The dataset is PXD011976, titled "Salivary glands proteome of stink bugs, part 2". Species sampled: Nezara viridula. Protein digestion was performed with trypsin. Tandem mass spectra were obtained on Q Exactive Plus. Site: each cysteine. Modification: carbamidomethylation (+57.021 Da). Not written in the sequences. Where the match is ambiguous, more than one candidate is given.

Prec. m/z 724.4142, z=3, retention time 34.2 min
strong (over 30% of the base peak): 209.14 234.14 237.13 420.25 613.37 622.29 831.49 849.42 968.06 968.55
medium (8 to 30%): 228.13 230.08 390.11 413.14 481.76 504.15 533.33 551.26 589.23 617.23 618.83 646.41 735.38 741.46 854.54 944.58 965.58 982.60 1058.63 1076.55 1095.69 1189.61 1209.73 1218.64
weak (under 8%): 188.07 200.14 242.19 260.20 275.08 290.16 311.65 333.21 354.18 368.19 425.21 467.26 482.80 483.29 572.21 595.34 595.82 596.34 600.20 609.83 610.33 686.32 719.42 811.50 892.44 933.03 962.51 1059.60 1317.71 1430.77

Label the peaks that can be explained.
260.20 -> y2, 613.37 -> y5, 741.46 -> y6, 854.54 -> y7, 982.60 -> y8, 1095.69 -> y9, 1209.73 -> y10, 968.06 -> y17++, 237.13 -> b2, 551.26 -> b5, 622.29 -> b6, 311.65 -> b6++, 735.38 -> b7, 368.19 -> b7++, 849.42 -> b8, 425.21 -> b8++, 962.51 -> b9, 481.76 -> b9++, 1076.55 -> b10, 1430.77 -> b13, 242.19 -> y2-H2O, 596.34 -> y5-NH3, 965.58 -> y8-NH3, 483.29 -> y8-NH3++, 290.16 -> b3-H2O, 209.14 -> a2, 200.14 -> internal-LN-CO, 228.13 -> internal-LN, 354.18 -> internal-PQQ, 467.26 -> internal-PQQI, 968.55 -> y17++ iso1

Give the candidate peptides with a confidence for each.
HVANEALNLNIQLKPQQIK
Conf.: firm

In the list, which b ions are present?
b2, b5, b6, b7, b8, b9, b10 and b13.